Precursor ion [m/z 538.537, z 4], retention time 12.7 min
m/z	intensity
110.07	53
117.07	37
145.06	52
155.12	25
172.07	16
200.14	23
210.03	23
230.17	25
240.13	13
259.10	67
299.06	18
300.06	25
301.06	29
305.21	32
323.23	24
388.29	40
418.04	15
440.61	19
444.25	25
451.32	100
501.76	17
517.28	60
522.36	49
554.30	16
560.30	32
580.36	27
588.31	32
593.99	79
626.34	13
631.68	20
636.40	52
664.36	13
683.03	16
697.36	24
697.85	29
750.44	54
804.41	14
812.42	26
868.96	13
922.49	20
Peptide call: SGNLTEDDK(tmtpro)HNNAK(tmtpro)
Conf.: confident
Modifications: a TMTpro tag on K9 and a TMTpro tag on K14; Calculated monoisotopic mass: 2150.1213 Da; Intensity explained: 54%; Bond coverage: 10 of 13; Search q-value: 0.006; From protein: Plastin-3 (Pls3, Q99K51); Species: Mus musculus; Observed mass: 2150.119 Da; Order not shown by the fragments: S1-G2, E6-D8
Labelled peaks:
| m/z | ion |
|---|---|
| 451.32 | y1 |
| 522.36 | y2 |
| 636.40 | y3 |
| 750.44 | y4 |
| 444.25 | y5++ |
| 440.61 | y6+++ |
| 560.30 | y9+++ |
| 593.99 | y10+++ |
| 631.68 | y11+++ |
| 145.06 | b2 |
| 259.10 | b3 |
| 117.07 | a2 |
| 172.07 | internal-GN |
| 110.07 | imm. H |
| 305.21 | tag ion |

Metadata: The sample was prepared from Mus musculus. The sample: material: heart. The proteins had been digested by trypsin. The instrument in this experiment was Orbitrap Fusion Lumos; ions were fragmented by HCD.